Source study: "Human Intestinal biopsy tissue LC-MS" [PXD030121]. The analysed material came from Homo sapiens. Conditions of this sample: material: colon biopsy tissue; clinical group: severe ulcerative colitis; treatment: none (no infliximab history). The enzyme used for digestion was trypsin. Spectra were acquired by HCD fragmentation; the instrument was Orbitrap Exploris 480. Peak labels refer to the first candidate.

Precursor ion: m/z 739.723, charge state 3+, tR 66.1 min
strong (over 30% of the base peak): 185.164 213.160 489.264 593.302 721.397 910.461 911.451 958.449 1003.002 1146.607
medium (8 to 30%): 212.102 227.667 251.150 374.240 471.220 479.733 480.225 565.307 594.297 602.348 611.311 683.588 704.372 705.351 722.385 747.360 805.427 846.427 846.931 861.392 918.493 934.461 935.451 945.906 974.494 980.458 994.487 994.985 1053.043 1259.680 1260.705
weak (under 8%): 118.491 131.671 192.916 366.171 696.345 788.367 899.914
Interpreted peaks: no ion series assigned
Ranked matches: no confident match
Precursor neutral mass: 2216.147 Da